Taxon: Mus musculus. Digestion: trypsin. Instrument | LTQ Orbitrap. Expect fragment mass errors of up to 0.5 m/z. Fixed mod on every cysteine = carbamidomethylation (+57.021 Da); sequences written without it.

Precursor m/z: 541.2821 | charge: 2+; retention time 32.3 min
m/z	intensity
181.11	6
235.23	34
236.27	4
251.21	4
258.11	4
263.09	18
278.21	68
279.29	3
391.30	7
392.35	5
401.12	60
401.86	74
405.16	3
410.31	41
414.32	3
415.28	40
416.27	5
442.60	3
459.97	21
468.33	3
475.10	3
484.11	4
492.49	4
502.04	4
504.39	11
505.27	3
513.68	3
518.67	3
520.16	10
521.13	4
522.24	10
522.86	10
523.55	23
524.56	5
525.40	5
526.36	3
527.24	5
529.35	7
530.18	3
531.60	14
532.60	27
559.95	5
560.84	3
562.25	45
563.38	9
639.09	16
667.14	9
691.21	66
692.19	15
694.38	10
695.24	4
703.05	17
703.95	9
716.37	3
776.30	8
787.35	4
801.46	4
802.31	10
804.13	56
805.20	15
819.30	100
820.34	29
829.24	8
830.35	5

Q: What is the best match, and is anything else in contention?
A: {"YVQEFHPR[+6.0201]": 0.99}

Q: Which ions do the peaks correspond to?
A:
181.11 → y1
278.21 → y2
415.28 → y3
562.25 → y4
691.21 → y5
819.30 → y6
410.31 → y6++
459.97 → y7++
263.09 → b2
391.30 → b3
520.16 → b4
667.14 → b5
804.13 → b6
801.46 → y6-H2O
802.31 → y6-NH3
502.04 → b4-H2O
787.35 → b6-NH3
235.23 → a2
776.30 → a6
416.27 → y3 isotope
521.13 → b4 isotope
563.38 → y4 isotope
692.19 → y5 isotope
805.20 → b6 isotope
820.34 → y6 isotope

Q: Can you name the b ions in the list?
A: b2, b3, b4, b5 and b6.

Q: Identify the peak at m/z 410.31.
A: The ion at m/z 410.31 is y6++, corresponding to the last 6 residues (QEFHPR), charge 2+.